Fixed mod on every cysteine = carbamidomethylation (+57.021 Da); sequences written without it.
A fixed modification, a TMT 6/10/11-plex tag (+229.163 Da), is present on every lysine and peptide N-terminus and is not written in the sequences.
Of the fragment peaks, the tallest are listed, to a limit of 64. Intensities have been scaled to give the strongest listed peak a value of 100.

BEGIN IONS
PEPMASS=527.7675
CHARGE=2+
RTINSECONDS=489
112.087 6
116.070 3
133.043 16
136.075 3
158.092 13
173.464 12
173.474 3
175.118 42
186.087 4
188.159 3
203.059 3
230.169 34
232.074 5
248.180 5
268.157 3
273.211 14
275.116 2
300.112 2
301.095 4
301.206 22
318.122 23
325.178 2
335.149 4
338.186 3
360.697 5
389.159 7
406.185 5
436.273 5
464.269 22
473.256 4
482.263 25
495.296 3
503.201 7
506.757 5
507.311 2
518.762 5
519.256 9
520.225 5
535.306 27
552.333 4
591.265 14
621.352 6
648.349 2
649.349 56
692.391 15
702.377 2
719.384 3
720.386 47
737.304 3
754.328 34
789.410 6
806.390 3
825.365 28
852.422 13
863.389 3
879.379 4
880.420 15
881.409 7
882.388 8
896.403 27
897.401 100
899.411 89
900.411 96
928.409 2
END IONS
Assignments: 175.118 y1, 335.149 y2, 406.185 y3, 520.225 y4, 591.265 y5, 754.328 y6, 301.206 b1, 464.269 b2, 535.306 b3, 649.349 b4, 720.386 b5, 880.420 b6, 158.092 y1-NH3, 318.122 y2-NH3, 389.159 y3-NH3, 503.201 y4-NH3, 737.304 y6-NH3, 702.377 b5-H2O, 863.389 b6-NH3, 273.211 a1, 436.273 a2, 507.311 a3, 621.352 a4, 692.391 a5, 852.422 a6, 518.762 prec-H2O 2+, 519.256 prec-NH3 2+, 186.087 int AN, 232.074 int AC, 112.087 Imm-R-NH3, 133.043 Imm-C(cam), 136.075 Imm-Y, 230.169 whole tag
First choice: AYANACR
Confidence: 99%
Modified residues: only the fixed ones | Molecular formula: C41[13C]4H72N13[15N]O13S | Calculated mass: 1053.5229 Da | Precursor error: -2.3 ppm | Cleavages seen: 6 of 6 | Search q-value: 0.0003 | Protein: Large ribosomal subunit protein mL44 (CTHT_0032460, G0S570) | Stretches of unproven order: none

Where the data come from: Derived from Thermochaetoides thermophila. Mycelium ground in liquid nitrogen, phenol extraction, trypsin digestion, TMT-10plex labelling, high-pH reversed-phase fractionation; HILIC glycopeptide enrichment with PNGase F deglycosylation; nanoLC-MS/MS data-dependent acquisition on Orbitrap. Conditions of this sample: strain: CGMCC 3.17990; material: mycelium; medium: CCM medium; time: 3 days growth; temperature: 30, 50 and 55 °C mixed in one TMT set; fraction: 11. The sample was digested using trypsin. MS instrument: Q Exactive Plus | fragmentation: HCD.